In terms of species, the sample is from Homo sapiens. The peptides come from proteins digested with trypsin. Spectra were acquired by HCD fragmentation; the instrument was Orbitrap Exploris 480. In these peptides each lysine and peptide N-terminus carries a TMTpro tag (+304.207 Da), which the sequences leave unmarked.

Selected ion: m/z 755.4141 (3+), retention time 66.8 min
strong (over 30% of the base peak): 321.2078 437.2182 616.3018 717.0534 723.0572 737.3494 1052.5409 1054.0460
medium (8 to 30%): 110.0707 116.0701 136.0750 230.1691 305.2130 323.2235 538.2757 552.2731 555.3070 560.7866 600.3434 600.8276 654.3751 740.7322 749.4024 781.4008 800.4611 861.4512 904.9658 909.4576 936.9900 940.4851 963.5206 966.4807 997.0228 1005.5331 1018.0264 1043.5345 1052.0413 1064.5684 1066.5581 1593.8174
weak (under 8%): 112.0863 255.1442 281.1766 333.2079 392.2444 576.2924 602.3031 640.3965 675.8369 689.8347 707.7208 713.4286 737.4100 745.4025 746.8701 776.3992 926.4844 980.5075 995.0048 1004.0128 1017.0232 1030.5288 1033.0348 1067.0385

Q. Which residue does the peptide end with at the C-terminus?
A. Proline, symbol P.

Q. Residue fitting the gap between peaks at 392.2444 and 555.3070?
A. The residue matching the gap of 163.0626 is tyrosine (Y), residue mass 163.0633.

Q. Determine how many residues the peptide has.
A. 18 residues.

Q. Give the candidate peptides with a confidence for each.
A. SYVTTSTRTYSLGSALRP
Conf.: 99%

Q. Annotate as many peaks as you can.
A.
112.0863  R-NH3 immonium
116.0701  y1
136.0750  Y immonium
255.1442  y2-NH3
305.2130  cleaved tag
392.2444  b1
555.3070  b2
600.3434  y6
600.8276  b8++
654.3751  b3
713.4286  y7
737.4100  b4-H2O
749.4024  prec-H2O+++
776.3992  b11++
800.4611  y8
861.4512  b13++
904.9658  b14++
936.9900  y17++
940.4851  b15++
963.5206  y9
997.0228  b16++
1064.5684  y10
1066.5581  b17-NH3++
1593.8174  y15-NH3

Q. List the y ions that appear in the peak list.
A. y1, y6, y7, y8, y9, y10 and y17.

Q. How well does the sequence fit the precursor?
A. Against the calculated m/z of 755.4117, the error is +3.2 ppm.

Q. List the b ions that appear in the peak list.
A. b1, b2, b3, b8, b11, b13, b14, b15 and b16.

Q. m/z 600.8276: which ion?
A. m/z 600.8276 is labelled b8++, which refers to the first 8 residues (SYVTTSTR), charge 2+.